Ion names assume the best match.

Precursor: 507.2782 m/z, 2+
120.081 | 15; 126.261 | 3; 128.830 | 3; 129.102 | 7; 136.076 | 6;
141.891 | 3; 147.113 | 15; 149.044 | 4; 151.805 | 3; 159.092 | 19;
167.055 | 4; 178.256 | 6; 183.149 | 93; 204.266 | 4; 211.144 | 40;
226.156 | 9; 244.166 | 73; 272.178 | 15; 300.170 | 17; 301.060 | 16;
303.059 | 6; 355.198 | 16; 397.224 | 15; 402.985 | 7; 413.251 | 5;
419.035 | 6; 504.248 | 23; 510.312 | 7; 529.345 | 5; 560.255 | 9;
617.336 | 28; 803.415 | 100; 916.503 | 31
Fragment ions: 147.11 (y1) | 244.17 (y2) | 504.25 (y4) | 617.34 (y5) | 803.42 (y6) | 916.50 (y7) | 211.14 (b2) | 397.22 (b3) | 510.31 (b4) | 129.10 (y1-H2O) | 226.16 (y2-H2O) | 355.20 (y3-H2O) | 300.17 (y5-H2O²⁺) | 183.15 (a2) | 560.26 (int. WLME) | 159.09 (imm(W))
Putative peptide: PLWLMEPK
Confidence in the match: almost certain, 99%
Formula: C49H76N10O11S; Calculated monoisotopic mass: 1012.5416 Da; Precursor mass error: +0.3 ppm; Cleavages seen: 6 of 7; Neutral mass: 1012.542 Da

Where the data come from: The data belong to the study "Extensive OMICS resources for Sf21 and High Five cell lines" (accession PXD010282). Species listed for the study: Spodoptera frugiperda and Trichoplusia ni. Sample conditions: strain: High Five; material: cells; extract: tryptic peptides, high pH reversed-phase prefractionated; method: MaxQuant Andromeda peak list, HCD FTMS. Digestion was done with trypsin. Fragments with a clear isotope pattern were recalculated as singly charged ions.